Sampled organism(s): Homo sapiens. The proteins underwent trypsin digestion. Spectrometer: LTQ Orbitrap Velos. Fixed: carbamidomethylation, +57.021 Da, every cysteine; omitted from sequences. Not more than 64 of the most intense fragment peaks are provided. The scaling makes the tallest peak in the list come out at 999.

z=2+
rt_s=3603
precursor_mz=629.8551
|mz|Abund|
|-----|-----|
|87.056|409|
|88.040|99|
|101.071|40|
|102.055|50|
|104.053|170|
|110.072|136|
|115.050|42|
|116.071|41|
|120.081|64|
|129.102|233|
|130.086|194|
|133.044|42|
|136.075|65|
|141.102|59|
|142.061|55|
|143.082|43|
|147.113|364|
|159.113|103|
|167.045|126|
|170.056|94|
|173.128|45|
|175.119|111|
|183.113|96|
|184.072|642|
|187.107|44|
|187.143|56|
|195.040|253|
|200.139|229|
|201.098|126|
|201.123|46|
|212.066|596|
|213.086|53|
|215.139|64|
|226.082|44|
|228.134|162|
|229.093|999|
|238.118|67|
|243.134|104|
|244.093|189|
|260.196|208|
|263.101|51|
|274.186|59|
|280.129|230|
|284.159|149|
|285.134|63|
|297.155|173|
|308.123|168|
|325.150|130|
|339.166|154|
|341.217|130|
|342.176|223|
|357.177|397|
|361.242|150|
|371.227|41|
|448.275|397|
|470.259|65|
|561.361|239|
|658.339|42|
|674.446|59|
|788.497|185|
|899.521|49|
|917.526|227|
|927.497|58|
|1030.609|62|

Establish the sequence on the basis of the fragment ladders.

A precursor at m/z 629.8551 with charge 2+ means a neutral mass of 1257.696 Da.

With water plus a proton (19.018) as the starting point, the y ladder from the C-terminus reads:
y1 147.113: +128.095 = K
y2 260.196: +113.083 = L/I
y3 361.242: +101.046 = T
y4 448.275: +87.033 = S
y5 561.361: +113.086 = L/I
y6 674.446: +113.085 = L/I
y7 788.497: +114.051 = N
y8 917.526: +129.029 = E
y9 1030.609: +113.083 = L/I
Step from the final y ion to the whole peptide (MH+): 228.09 = possibly D + L/I, or E + V, or M + P, or N + N (order not shown)

Reading from the N-terminal end, the b series starts at a proton (1.007):
b2 229.093: +228.086 = possibly M + P, or N + N (order not shown)
b3 342.176: +113.083 = L/I

Combined: <gap 228.086>LENLLSTLK. These steps give only the mass of each gap. Read L as L or I.

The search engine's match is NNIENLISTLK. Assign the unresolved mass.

The gap of 228.086 is NN, calculated 228.086.
Its calculated mass is 1257.693 Da, and the precursor gives 1257.696.

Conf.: 99%
Ion assignments:
147.113	y1+ +K
260.196	y2+ +L
361.242	y3+ +T
448.275	y4+ +S
561.361	y5+ +I
674.446	y6+ +L
788.497	y7+ +N
917.526	y8+ +E
1030.609	y9+ +I
229.093	b2+ +NN
342.176	b3+ +I
129.102	y1-H2O+
130.086	y1-NH3+
899.521	y8-H2O+
212.066	b2-NH3+
325.150	b3-NH3+
87.056	a1+
201.098	a2+
173.128	internal-IS-CO
183.113	internal-IS-H2O
187.143	internal-TL-CO
200.139	internal-NI-CO
201.123	internal-IS
215.139	internal-TL
226.082	internal-EN-H2O
228.134	internal-NI
243.134	internal-IE
244.093	internal-EN
339.166	internal-NIE-H2O
341.217	internal-NLI
357.177	internal-NIE
470.259	internal-IENL
102.055	imm E